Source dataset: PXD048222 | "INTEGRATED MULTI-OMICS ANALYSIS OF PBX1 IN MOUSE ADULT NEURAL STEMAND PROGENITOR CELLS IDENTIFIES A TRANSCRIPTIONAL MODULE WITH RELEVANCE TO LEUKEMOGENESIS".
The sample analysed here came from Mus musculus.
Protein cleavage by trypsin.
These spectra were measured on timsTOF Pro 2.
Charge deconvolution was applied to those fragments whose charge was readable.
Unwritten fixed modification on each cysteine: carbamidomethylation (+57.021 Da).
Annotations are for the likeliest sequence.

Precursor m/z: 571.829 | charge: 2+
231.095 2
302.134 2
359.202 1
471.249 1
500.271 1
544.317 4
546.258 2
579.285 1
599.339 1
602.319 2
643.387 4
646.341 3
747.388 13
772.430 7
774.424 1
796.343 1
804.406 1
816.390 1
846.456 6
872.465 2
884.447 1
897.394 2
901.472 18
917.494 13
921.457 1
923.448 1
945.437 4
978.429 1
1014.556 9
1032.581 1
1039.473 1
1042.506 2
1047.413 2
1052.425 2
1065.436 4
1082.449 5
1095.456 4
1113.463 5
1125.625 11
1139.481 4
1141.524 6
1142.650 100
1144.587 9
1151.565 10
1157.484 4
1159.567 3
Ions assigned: 544.317: y(4), 643.387: y(5) +V, 772.430: y(6) +E, 901.472: y(7) +E, 1014.556: y(8) +L, 500.271: b(4), 599.339: b(5) +V, 884.447: y(7)-NH3, 1142.650: prec
Candidate: KLEEVQQLR (confidence 99%)
Mods: none; Intensity explained: 51%; Bond coverage: 5 of 8; Observed mass: 1141.643 Da